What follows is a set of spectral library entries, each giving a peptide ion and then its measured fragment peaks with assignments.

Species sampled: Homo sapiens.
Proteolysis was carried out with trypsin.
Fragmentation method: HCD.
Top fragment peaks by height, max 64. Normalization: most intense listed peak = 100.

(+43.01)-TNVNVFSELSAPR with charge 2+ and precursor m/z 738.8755
112.088(5) [imm(R-NH3)]
120.081(13) [imm(F)]
127.051(11)
129.102(7)
132.254(5)
133.086(6)
149.855(5)
175.119(13) [y1]
186.124(26) [int. NV-CO]
198.088(41)
211.144(7)
214.119(31) [int. NV]
216.099(27)
234.507(10)
241.093(93) [b2-H2O]
251.103(20)
255.145(22) [y2-NH3]
259.104(47) [b2]
261.221(6)
272.172(61) [y2]
279.098(7)
313.152(8)
328.162(8) [int. NVN]
330.176(32) [a3]
343.209(20) [y3]
358.172(47) [b3]
429.206(7)
430.238(10) [y4]
471.240(6)
473.212(8)
514.315(6)
543.322(26) [y5]
571.281(23) [b5]
664.302(9)
672.364(11) [y6]
759.398(44) [y7]
760.923(6)
761.292(6)
790.366(8)
906.469(100) [y8]
1005.523(29) [y9]
1086.592(8)
1102.542(9) [y10-NH3]
1119.579(76) [y10]
Estimated confidence: 99%

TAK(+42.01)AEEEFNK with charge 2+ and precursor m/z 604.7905
110.071(2)
120.080(2) [imm(F)]
126.091(69) [imm(K(ac)-NH3)]
129.102(19) [y1-H2O]
130.086(4) [y1-NH3]
136.075(2)
143.117(18) [imm(K(ac))]
145.097(38) [a2]
147.112(11) [y1]
173.092(21) [b2]
190.118(2)
214.154(11) [int. AK(+42.01)-CO]
218.149(3)
226.118(6)
242.149(18) [int. AK(+42.01)]
244.128(6) [y2-NH3]
259.091(3) [int. EE]
261.154(17) [y2]
270.145(2)
292.101(2)
320.097(10)
325.186(10) [b3-H2O]
330.127(2) [int. AEE]
332.191(2)
335.106(2)
338.109(3)
341.180(3)
343.159(2)
343.196(40) [b3]
371.189(6) [int. K(+42.01)AE]
408.223(17) [y3]
414.233(7) [b4]
459.173(3) [int. AEEE]
460.246(2)
500.233(5) [int. K(+42.01)AEE]
505.204(2)
509.746(5) [y8-H2O^2+]
518.749(33) [y8^2+]
534.224(3)
537.265(14) [y4]
554.265(3) [y9^2+]
559.318(5)
562.222(2)
578.243(2)
595.789(2) [prec-H2O^2+]
596.288(22)
629.280(3)
630.355(6)
633.264(4)
648.286(2)
666.306(17) [y5]
732.335(2)
741.380(2)
759.397(13)
776.349(2)
777.343(9) [y6-H2O]
795.350(41) [y6]
848.381(4) [y7-H2O]
849.368(2)
866.385(100) [y7]
872.481(7)
1036.492(38) [y8]
1042.477(2)
1107.533(2) [y9]
Estimated confidence: 99%

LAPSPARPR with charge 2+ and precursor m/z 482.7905
110.072(3)
120.082(2)
127.240(1)
129.055(3)
129.103(12)
136.077(6)
152.865(2)
157.098(3) [int. PS-CO]
157.135(9) [a2]
161.500(2)
175.120(4) [y1]
185.093(4) [int. PS]
185.130(5) [b2]
189.208(2)
201.786(2)
253.140(3)
272.174(5) [y2]
279.897(3)
284.010(10)
290.175(3) [y5-NH3^2+]
298.685(4) [y5^2+]
300.996(4)
332.967(4)
350.982(18)
351.017(3)
380.938(23)
382.218(10) [y7-NH3^2+]
390.731(100) [y7^2+]
398.947(3)
425.830(9)
426.248(16) [y8^2+]
427.829(3)
441.965(3)
443.840(4)
453.980(5)
455.242(3)
460.583(3)
579.335(10) [y5-NH3]
596.361(15) [y5]
624.348(4)
666.358(3)
683.393(4) [y6]
780.455(18) [y7]
781.448(4)
801.220(3)
Estimated confidence: 99%

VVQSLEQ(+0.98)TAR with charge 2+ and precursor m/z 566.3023
120.081(16)
129.102(22)
130.086(16)
136.076(38)
145.097(6) [int. TA-CO]
147.113(16)
155.081(8) [int. TA-H2O]
158.117(13)
171.076(9)
171.149(77) [a2]
173.092(8) [int. TA]
173.128(7) [int. SL-CO]
175.119(32) [y1]
185.091(8)
189.087(8)
198.087(9) [int. QS-H2O]
199.071(6)
199.144(25) [b2]
201.123(8) [int. SL]
215.139(12) [int. LE-CO]
216.098(8) [int. QS]
226.118(10)
228.134(13) [int. VQ]
243.133(8) [int. LE]
246.156(9) [y2]
256.128(11)
258.145(6)
270.144(8)
327.202(11) [b3]
347.203(21) [y3]
458.230(55)
476.246(37) [y4]
514.270(6)
528.288(34)
547.259(6)
578.268(6)
587.276(11) [y5-H2O]
605.287(52) [y5]
629.298(15)
678.321(6)
679.321(11)
691.339(13)
693.292(8)
716.369(8)
718.372(36) [y6]
747.341(17)
755.333(15)
776.367(11)
781.371(14)
787.397(6) [y7-H2O]
805.403(100) [y7]
807.424(6)
830.417(6)
840.367(7)
845.370(17)
860.428(7)
881.455(6)
887.427(8)
889.436(6)
915.451(20) [y8-H2O]
916.439(37) [y8-NH3]
931.461(11)
933.462(93) [y8]
1032.532(9) [y9]
Estimated confidence: 99%

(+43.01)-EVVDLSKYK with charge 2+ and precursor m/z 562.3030
84.045(22) [imm(E-H2O)]
84.081(46) [imm(K-NH3)]
86.061(6)
86.092(5)
86.097(87) [imm(L/I)]
87.056(4)
88.040(7) [imm(D)]
94.421(3)
101.071(12)
102.055(38) [imm(E)]
110.072(24)
115.087(5)
120.081(36)
127.086(4)
129.102(100) [y1-H2O]
130.087(22) [y1-NH3]
136.076(27) [imm(Y)]
145.060(28) [a1]
147.113(28) [y1]
155.081(5)
157.097(4)
159.092(7)
171.149(15)
173.056(94) [b1]
173.069(4)
175.118(22)
183.112(6) [int. LS-H2O]
183.149(4)
197.128(3)
197.953(4)
198.124(5) [int. SK-H2O]
201.123(25) [int. LS]
216.134(16) [int. SK]
217.082(13)
226.083(3)
227.102(5)
229.118(5) [int. DL]
230.079(5)
230.468(3)
234.936(5)
260.197(5)
272.124(37) [b2]
275.210(4)
288.205(3)
303.111(4)
310.176(12) [y2]
311.184(4) [y5-NH3^2+]
314.171(4) [int. VVD]
354.933(3)
415.221(4) [int. VDLS]
416.224(5)
429.205(3)
438.274(5) [y3]
451.262(4)
474.166(6)
525.304(7) [y4]
534.240(4)
579.326(3)
638.384(7) [y5]
680.262(4)
753.421(28) [y6]
768.564(4)
852.470(16) [y7]
951.548(5) [y8]
Estimated confidence: 99%

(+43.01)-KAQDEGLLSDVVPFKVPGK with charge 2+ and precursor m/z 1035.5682
110.072(3)
120.081(13) [imm(F)]
129.103(34) [y1-H2O]
130.087(4) [y1-NH3]
136.076(10)
147.113(16) [y1]
155.082(7) [int. PG]
157.098(4)
173.130(14) [int. LS-CO]
175.119(11)
183.150(11)
200.104(4) [int. AQ]
201.124(7) [int. LS]
204.135(11) [y2]
211.145(6)
219.150(7)
221.529(13)
228.135(10)
245.129(11) [int. PF]
249.161(4)
271.177(4)
277.154(4)
283.177(8) [y3-H2O]
288.204(9)
299.171(8)
301.188(100) [y3]
313.188(4)
342.206(7)
373.225(32) [int. PFK]
392.183(22)
400.257(17) [y4]
403.233(4)
410.307(18)
469.208(4) [b4-NH3]
472.293(29) [int. VPFK]
477.273(4)
486.234(4) [b4]
505.267(14)
577.368(7)
674.362(3)
772.474(36) [y7]
872.508(6)
877.466(4)
885.477(4) [b16^2+]
949.502(9)
950.017(3) [y18^2+]
1009.524(3)
1014.071(12)
1014.560(11)
1027.052(10) [prec-NH3^2+]
1088.548(4)
1100.520(7) [b10]
1172.672(13) [y11]
1255.639(14)
1281.633(14) [b12-NH3]
1285.747(10) [y12]
1298.678(13)
1310.708(14)
1312.690(3)
1347.733(27)
1455.849(7) [y14]
1726.940(4)
1752.895(7)
1769.926(4)
Estimated confidence: 99%